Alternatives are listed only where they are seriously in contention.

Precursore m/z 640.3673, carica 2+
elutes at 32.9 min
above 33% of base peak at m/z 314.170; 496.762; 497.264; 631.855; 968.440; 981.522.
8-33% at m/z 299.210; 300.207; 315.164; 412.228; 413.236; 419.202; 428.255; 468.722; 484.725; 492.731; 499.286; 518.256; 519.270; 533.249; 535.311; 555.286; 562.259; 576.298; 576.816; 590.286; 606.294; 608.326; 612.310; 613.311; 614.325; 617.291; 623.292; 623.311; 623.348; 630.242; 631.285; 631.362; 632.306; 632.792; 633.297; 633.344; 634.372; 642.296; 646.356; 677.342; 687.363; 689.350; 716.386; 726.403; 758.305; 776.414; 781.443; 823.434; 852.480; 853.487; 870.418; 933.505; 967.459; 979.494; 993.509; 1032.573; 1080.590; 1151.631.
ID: KAVEAFVSTVTK
Probability: 99%
Molecular formula: C58H98N14O18
Monoisotopic mass: 1278.7184 Da
Precursor mass error: +1.3 ppm
Order taken from the database: S8-T9, T11-K12
Assigned peaks:
535.311,y5
634.372,y6
781.443,y7
852.480,y8
981.522,y9
1080.590,y10
1151.631,y11
299.210,b3
428.255,b4
499.286,b5
646.356,b6
933.505,b9
1032.573,b10
315.164,b6-NH3(2+)
631.362,precursor-H2O(2+)
631.855,precursor-NH3(2+)

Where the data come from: Origin (species): Phocaeicola dorei CL02T00C15. Conditions of this sample: strain: CL02T00C15; medium: SAB+ broth. Proteins were digested with trypsin. MS used: timsTOF Pro.